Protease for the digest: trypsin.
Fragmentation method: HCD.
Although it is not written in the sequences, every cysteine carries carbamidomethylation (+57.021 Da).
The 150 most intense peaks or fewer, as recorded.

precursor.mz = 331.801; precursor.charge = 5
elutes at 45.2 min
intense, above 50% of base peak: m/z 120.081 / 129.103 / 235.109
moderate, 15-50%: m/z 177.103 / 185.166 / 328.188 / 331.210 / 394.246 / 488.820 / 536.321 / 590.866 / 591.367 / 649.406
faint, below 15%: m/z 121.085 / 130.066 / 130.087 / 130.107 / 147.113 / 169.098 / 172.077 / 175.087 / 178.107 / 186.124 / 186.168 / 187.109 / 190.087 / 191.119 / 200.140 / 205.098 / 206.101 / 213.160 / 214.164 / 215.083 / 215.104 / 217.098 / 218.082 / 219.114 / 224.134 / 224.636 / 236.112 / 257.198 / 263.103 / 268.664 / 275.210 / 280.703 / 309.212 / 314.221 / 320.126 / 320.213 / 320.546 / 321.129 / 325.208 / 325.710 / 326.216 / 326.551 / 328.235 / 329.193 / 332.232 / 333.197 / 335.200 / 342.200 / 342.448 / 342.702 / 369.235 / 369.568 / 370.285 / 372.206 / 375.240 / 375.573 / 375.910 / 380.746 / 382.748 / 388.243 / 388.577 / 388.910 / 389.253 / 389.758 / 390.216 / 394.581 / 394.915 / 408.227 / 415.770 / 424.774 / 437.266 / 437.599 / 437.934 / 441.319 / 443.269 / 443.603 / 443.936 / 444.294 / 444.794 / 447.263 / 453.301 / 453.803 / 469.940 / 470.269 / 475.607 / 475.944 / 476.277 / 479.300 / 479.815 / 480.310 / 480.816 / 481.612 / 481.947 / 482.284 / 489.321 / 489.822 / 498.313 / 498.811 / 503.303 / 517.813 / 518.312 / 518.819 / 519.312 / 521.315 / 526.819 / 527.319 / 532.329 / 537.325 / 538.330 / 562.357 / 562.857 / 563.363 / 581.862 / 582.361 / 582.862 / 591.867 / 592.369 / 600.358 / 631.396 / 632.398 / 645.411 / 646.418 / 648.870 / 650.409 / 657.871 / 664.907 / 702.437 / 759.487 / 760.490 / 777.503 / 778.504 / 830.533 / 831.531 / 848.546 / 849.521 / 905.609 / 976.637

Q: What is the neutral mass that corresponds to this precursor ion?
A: First m/z − 1.00728, then × 5: 1653.969 Da.

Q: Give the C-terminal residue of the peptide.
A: Residue: lysine (K).

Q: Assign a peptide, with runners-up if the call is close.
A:
* LVDFGFAKKIGFGKK (99%)

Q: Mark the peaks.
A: 147.113 y1+, 275.210 y2+, 479.300 y4+, 536.321 y5+, 268.664 y5++, 649.406 y6+, 325.208 y6++, 777.503 y7+, 389.253 y7++, 453.301 y8++, 976.637 y9+, 488.820 y9++, 326.216 y9+++, 562.357 y10++, 375.240 y10+++, 590.866 y11++, 394.246 y11+++, 443.269 y12+++, 481.612 y13+++, 213.160 b2+, 328.188 b3+, 129.103 y1-H2O+, 130.087 y1-NH3+, 257.198 y2-H2O+, 314.221 y3-H2O+, 480.310 y9-NH3++, 185.166 a2+, 177.103 FG-CO internal, 186.124 GK internal, 187.109 VD-CO internal, 191.119 FA-CO internal, 200.140 AK internal, 205.098 FG internal, 215.104 VD internal, 219.114 FA internal, 235.109 DF-CO internal, 263.103 DF internal, 320.126 DFG internal, 328.235 AKK internal, 370.285 KKI internal, 390.216 GFGK internal, 441.319 AKKI internal, 120.081 immonium F, 121.085 immonium F isotope, 130.107 y1-H2O+ isotope, 178.107 FG-CO internal isotope, 186.168 a2+ isotope, 206.101 FG internal isotope, 214.164 b2+ isotope, 236.112 DF-CO internal isotope, 321.129 DFG internal isotope, 325.710 y6++ isotope, 326.551 y9+++ isotope, 329.193 b3+ isotope, 375.573 y10+++ isotope, 375.910 y10+++ 2nd isotope, 389.758 y7++ isotope, 394.581 y11+++ isotope, 394.915 y11+++ 2nd isotope, 443.603 y12+++ isotope, 443.936 y12+++ 2nd isotope, 453.803 y8++ isotope, 480.816 y9-NH3++ isotope, 481.947 y13+++ isotope, 482.284 y13+++ 2nd isotope, 489.321 y9++ isotope, 489.822 y9++ 2nd isotope, 537.325 y5+ isotope, 538.330 y5+ 2nd isotope, 562.857 y10++ isotope, 563.363 y10++ 2nd isotope, 591.367 y11++ isotope, 591.867 y11++ 2nd isotope, 592.369 y11++ 3rd isotope, 650.409 y6+ isotope, 778.504 y7+ isotope

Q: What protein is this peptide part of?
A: cGMP-dependent protein kinase 1 (PRKG1, Q13976), residues 500 to 514.

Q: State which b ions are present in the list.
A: b2 and b3.

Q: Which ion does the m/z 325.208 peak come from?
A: m/z 325.208 corresponds to y6++, i.e. the last 6 residues (IGFGKK), charge 2+.